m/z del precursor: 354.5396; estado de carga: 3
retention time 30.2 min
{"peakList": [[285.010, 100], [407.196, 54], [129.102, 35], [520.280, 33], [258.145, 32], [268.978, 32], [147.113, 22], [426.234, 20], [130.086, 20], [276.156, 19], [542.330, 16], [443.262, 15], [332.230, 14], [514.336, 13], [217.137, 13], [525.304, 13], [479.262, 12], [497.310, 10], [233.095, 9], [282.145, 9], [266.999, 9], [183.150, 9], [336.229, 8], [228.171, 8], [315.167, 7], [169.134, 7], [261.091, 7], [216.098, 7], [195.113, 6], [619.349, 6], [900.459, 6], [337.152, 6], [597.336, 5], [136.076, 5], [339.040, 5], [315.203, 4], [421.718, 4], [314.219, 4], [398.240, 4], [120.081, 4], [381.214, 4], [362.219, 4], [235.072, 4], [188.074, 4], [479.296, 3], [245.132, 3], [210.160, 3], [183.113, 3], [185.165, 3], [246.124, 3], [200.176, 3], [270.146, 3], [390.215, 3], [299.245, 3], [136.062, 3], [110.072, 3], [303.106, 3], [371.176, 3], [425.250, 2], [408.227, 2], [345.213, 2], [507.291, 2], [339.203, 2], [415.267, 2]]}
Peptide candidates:
  KVSQVIMEK [0.99]
Formula: C46H84N12O14S; Calculated mass: 1060.5951 Da; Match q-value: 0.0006; Protein: PC4 and SFRS1-interacting protein (PSIP1, O75475); Species: Homo sapiens; Measured neutral mass: 1060.597 Da; Residues whose order the peaks leave open: K1-V2
Peak assignments: y1 +K (147.113), y2 +E (276.156), y3 +M (407.196), y4 +I (520.280), y5 +V (619.349), b2 +KV (228.171), b3 +S (315.203), b4 +Q (443.262), b5 +V (542.330), y1-H2O (129.102), y1-NH3 (130.086), y2-H2O (258.145), b2-H2O (210.160), b4-H2O (425.250), b4-NH3 (426.234), b5-NH3 (525.304), a2 (200.176), a4 (415.267), a5 (514.336), int. VSQ (315.167)

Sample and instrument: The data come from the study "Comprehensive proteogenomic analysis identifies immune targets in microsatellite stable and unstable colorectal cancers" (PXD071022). Sample organism: Homo sapiens. Sample details: material: primary tumor tissue (colon); clinical group: gastrointestinal stromal tumor; extract: HLA class I peptides (W6/32 immunoprecipitation). No protease digestion was performed before the peptides were measured. Tandem mass spectra were obtained on Orbitrap Ascend.